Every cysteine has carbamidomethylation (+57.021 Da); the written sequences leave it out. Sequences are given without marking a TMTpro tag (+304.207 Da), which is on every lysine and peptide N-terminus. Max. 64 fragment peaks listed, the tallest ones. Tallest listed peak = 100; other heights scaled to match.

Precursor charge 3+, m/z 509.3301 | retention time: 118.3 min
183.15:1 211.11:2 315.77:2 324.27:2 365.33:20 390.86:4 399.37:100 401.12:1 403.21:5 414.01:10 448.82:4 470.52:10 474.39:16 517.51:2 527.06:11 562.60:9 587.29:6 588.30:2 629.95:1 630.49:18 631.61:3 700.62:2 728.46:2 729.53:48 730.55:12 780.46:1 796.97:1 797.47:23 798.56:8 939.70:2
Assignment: LVLVPLLANNR (very high)
Chemical formula: C64[13C]7H125N17[15N]2O17
Mass error: +0.5 ppm
Share of listed intensity explained: 94%
Bonds covered: 6 of 10
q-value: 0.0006
From protein: S-arrestin (Sag, P20443)
Protein positions: 279-289
Organism: Mus musculus
Peptide ends: one end was not made by the enzyme
Residues whose order the peaks leave open: L1-L3, N9-R11
Peak assignments: 365.33: b4^2+, 399.37: y7^2+, 403.21: y3, 414.01: b5^2+, 448.82: y8^2+, 470.52: b6^2+, 474.39: y4, 527.06: b7^2+, 562.60: b8^2+, 587.29: y5, 588.30: y5 iso1, 630.49: b3, 631.61: b3 iso1, 700.62: y6, 729.53: b4, 730.55: b4 iso1, 797.47: y7, 798.56: y7 iso1, 939.70: b6

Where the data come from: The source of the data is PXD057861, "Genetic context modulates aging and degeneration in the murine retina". The biological material was derived from Mus musculus. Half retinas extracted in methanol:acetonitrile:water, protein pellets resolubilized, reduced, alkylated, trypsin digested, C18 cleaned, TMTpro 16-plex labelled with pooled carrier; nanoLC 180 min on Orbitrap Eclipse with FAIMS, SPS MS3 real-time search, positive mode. Digestion of the proteins employed trypsin. Setup: Orbitrap Eclipse, CID. MS2 resolution: low (0.5 m/z tolerance).